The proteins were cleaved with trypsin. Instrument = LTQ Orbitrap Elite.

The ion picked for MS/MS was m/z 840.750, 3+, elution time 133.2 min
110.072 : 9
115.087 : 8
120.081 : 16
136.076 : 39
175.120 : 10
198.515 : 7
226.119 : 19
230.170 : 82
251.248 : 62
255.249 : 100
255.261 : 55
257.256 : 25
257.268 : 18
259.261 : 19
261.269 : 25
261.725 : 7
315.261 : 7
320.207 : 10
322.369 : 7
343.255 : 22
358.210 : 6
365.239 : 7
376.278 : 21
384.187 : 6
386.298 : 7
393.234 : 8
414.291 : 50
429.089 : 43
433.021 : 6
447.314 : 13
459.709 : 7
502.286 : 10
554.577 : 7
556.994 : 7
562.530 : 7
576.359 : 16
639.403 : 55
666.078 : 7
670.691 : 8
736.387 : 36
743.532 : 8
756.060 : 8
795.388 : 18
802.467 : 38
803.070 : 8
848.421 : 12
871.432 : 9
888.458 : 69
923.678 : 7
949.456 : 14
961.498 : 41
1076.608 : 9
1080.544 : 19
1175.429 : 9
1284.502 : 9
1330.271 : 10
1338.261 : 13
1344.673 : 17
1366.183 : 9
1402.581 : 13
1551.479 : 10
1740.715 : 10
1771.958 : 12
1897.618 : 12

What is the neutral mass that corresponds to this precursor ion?
2519.228 Da, which is the difference m/z − 1.00728 multiplied by 3.

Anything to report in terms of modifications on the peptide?
The answer is yes: a TMT 6/10/11-plex tag on the N-terminus, carbamidomethylation on C14 and a TMT 6/10/11-plex tag on K17.

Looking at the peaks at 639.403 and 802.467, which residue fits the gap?
Spacing 163.064 -> tyrosine (Y), residue mass 163.063.

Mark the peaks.
376.278 [y1+], 447.314 [y2+], 576.359 [y3+], 736.387 [y4+], 961.498 [y6+], 343.255 [b1+], 414.291 [b2+], 639.403 [b4+], 802.467 [b5+], 315.261 [a1+], 386.298 [a2+], 120.081 [immonium F], 136.076 [immonium Y], 230.170 [tag ion]

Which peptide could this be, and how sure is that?
[TMT6plex]-IAPQYYDMSNFPQC[Carbamidomethyl]EAK[TMT6plex]
P(correct): 99%

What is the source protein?
ATP-dependent RNA helicase DHX15 (A0A3Q2CVB0), residues 728 to 744 (shared; other genes: 1).